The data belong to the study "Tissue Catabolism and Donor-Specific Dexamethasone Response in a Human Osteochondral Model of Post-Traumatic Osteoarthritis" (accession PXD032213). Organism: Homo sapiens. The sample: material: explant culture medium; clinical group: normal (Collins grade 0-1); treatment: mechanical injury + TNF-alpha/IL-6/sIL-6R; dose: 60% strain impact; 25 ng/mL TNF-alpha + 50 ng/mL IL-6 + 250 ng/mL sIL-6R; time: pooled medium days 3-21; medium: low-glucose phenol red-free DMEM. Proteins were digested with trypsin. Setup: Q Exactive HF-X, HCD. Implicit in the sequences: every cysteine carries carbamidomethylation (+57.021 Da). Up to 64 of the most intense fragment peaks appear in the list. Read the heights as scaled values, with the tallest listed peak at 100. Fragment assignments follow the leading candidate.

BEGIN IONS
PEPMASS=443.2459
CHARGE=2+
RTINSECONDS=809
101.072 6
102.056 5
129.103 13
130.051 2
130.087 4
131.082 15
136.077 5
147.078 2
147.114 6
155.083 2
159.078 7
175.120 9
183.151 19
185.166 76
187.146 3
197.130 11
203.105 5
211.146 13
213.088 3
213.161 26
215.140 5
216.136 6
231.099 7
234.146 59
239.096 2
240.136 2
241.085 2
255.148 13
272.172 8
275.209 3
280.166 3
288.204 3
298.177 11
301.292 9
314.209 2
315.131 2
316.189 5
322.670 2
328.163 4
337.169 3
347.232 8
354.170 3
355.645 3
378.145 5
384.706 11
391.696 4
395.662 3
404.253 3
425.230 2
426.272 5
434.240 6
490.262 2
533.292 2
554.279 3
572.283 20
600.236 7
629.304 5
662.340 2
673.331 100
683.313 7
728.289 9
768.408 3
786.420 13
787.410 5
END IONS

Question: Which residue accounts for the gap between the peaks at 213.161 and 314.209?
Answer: The peaks are 101.048 apart, matching threonine (T) with residue mass 101.048.

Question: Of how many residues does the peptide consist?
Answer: Number of residues: 8.

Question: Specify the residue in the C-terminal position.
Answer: R, arginine.

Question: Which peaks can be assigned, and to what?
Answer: y1 = 175.120, y2 = 272.172, y5 = 572.283, y6 = 673.331, y6++ = 337.169, y7 = 786.420, b2 = 213.161, b3 = 314.209, y2-NH3 = 255.148, y4-H2O = 425.230, y6-H2O++ = 328.163, y7-H2O = 768.408, y7-H2O++ = 384.706, a2 = 185.166, precursor-H2O++ = 434.240, int(LT-CO) = 187.146, int(LT-H2O) = 197.130, int(TE-CO) = 203.105, int(TE-H2O) = 213.088, int(LT) = 215.140, int(TE) = 231.099, imm(E) = 102.056

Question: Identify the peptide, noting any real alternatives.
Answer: VLTEGNPR
Confidence in the match: 0.95

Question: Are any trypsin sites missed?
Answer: There are none.

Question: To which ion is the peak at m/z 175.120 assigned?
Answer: Ion: y1. m/z: 175.120. Corresponds to the last residue (R), charge 1+.

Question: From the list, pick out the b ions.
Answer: b2 and b3.